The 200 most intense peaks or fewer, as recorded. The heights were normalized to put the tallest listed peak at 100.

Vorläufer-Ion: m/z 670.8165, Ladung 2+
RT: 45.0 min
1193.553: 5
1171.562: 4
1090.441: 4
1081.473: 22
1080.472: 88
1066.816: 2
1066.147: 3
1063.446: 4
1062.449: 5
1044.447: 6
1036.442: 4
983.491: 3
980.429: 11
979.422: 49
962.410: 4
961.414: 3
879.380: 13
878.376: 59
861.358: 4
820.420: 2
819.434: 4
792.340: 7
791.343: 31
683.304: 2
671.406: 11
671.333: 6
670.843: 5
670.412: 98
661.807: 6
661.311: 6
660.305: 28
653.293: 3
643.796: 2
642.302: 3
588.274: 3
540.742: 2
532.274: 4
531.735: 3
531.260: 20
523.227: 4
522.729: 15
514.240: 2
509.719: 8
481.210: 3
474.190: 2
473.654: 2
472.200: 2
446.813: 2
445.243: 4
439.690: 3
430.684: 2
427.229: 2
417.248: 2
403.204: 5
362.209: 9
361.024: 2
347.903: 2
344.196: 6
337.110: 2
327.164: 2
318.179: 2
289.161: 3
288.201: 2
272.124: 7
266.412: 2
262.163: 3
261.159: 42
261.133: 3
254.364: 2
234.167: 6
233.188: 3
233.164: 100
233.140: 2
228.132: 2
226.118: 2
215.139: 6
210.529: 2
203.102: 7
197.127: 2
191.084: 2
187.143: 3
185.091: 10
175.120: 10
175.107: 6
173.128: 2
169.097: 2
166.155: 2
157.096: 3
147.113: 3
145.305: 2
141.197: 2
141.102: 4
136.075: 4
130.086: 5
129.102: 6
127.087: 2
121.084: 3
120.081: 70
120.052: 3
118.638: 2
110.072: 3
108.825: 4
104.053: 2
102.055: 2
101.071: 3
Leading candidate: FLTTSMEQNNR 0.99
Chemical formula: C55H89N17O20S
Calculated mass: 1339.6190 Da
Precursor mass error: -0.4 ppm
Backbone bonds with an ion: 10 of 10
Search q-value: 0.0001
Source protein: Armadillo repeat-containing domain-containing protein (AXG93_154s2120, A0A176VLV8)
Species: Marchantia polymorpha
Order not shown by the fragments: none
What each peak is: imm Q 101.071, imm E 102.055, imm M 104.053, imm F 120.081, imm F isotope 121.084, int TT-CO 175.107, y1 175.120, int TT-H2O 185.091, int LT-CO 187.143, int LT-H2O 197.127, int TT 203.102, int LT 215.139, a2 233.164, a2 isotope 234.167, b2 261.159, b2 isotope 262.163, y2 289.161, b3-H2O 344.196, b3 362.209, y3 403.204, y7-H2O^2+ 430.684, y7^2+ 439.690, b4-H2O 445.243, y8-H2O^2+ 481.210, y4-NH3 514.240, y4 531.260, y9-H2O^2+ 531.735, b5-H2O 532.274, y9^2+ 540.742, y10-H2O^2+ 588.274, y5 660.305, y5 isotope 661.311, precursor-H2O^2+ 661.807, y6 791.343, y6 isotope 792.340, y7-NH3 861.358, y7 878.376, y7 isotope 879.380, y8-H2O 961.414, y8 979.422, y8 isotope 980.429, y9 1080.472, y9 isotope 1081.473, y10 1193.553

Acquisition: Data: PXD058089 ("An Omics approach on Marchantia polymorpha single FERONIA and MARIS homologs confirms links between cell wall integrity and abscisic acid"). Organism: Marchantia polymorpha. Sample conditions: run type: fraction series; material: thallus with rhizoids; pooled conditions: Tak-1, Tak-2, Mpfer-1, Mpmri-1; extract: strong cation exchange fractionation; fraction: SCX fraction 7. Digestion was done with trypsin. MS instrument: Q Exactive Plus | fragmentation: HCD.